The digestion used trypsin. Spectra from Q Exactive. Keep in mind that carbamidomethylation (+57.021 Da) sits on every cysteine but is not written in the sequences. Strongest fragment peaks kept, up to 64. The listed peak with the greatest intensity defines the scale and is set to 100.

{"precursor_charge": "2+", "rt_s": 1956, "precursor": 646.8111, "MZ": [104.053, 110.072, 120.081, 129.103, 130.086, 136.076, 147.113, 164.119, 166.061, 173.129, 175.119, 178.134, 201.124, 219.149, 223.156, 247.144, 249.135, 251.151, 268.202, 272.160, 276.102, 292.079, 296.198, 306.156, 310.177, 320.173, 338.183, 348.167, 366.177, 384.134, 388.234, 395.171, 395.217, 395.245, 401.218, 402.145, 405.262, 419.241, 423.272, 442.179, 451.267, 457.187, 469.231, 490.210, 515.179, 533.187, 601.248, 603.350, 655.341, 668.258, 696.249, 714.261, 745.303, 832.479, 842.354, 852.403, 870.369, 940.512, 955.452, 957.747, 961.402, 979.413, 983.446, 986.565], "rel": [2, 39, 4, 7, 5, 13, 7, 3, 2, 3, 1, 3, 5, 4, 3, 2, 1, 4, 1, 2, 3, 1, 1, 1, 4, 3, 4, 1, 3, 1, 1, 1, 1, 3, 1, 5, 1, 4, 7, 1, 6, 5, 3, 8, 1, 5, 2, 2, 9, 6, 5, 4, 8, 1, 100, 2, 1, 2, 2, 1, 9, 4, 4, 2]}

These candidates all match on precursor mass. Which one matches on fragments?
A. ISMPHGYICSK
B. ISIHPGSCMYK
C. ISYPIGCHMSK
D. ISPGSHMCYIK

Candidate B. Tally of matched b and y ions: 2 for A, 11 for B, 2 for C and 3 for D.

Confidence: secure, 99%
Fragment annotation: y1 at 147.113, y2 at 310.177, y4 at 601.248, y6 at 745.303, y7 at 842.354, y8 at 979.413, y8 2+ at 490.210, b2 at 201.124, b4 at 451.267, b8 at 852.403, b9 at 983.446, y1-H2O at 129.103, y1-NH3 at 130.086, y8-H2O at 961.402, b3-H2O at 296.198, a2 at 173.129, a4 at 423.272, a9 at 955.452, int IH-CO at 223.156, int IH at 251.151, int CM at 292.079, int SIH-H2O at 320.173, int SIH at 338.183, int PGSC at 402.145, int PGSCM at 533.187, int PGSCMY at 696.249, Imm-M at 104.053, Imm-H at 110.072, Imm-Y at 136.076